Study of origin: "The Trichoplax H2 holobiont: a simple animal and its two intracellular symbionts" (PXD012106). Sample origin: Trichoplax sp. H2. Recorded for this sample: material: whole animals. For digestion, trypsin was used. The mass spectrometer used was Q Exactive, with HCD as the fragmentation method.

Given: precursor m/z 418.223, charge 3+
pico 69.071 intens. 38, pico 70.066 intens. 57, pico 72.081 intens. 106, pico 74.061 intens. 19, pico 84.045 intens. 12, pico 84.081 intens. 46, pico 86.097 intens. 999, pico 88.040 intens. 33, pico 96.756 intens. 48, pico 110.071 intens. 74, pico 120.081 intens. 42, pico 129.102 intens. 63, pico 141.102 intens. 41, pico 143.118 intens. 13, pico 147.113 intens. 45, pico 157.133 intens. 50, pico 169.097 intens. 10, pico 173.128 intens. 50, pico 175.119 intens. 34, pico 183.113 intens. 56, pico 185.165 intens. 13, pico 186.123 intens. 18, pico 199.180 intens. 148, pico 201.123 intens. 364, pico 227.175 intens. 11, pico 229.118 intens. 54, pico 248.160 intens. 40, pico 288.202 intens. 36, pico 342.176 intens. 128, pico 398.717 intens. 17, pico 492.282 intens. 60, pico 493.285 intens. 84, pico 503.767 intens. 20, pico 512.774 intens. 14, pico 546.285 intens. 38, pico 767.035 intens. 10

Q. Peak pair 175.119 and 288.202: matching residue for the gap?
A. Observed 113.083, residue mass 113.084, matched to leucine or isoleucine (L/I).

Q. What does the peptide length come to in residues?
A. A total of 10 residues.

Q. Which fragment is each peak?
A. y1 175.119; y2 288.202; y4 546.285; y5^2 342.176; y6^2 398.717; y8^2 512.774; b2 229.118; y8-18^2 503.767; a1 88.040; a2 201.123; immonium V 72.081; immonium E-18 84.045; immonium L/I 86.097; immonium H 110.071

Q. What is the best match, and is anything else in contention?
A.
* DLEVIHEELR | near certain